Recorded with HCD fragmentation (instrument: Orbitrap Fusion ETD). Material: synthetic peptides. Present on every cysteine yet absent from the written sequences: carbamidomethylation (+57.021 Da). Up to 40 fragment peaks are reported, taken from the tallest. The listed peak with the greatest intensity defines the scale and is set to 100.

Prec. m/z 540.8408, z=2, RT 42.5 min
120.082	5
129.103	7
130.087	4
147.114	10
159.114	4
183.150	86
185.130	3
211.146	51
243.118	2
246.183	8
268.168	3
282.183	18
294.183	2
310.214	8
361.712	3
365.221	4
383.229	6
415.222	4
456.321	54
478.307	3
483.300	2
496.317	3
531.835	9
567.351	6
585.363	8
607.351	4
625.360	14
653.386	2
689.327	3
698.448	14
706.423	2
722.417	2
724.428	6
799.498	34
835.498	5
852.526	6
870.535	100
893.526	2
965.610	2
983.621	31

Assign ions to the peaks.
147.114 → y1+
246.183 → y2+
456.321 → y4+
585.363 → y5+
698.448 → y6+
799.498 → y7+
870.535 → y8+
983.621 → y9+
211.146 → b2+
282.183 → b3+
383.229 → b4+
496.317 → b5+
625.360 → b6+
722.417 → b7+
835.498 → b8+
129.103 → y1-H2O+
130.087 → y1-NH3+
567.351 → y5-H2O+
852.526 → y8-H2O+
965.610 → y9-H2O+
365.221 → b4-H2O+
478.307 → b5-H2O+
607.351 → b6-H2O+
183.150 → a2+
531.835 → prec-H2O++
185.130 → int LA
310.214 → int PLV
415.222 → int ATLE

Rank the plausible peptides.
PLATLEPLVK
Confidence: very strong, 99%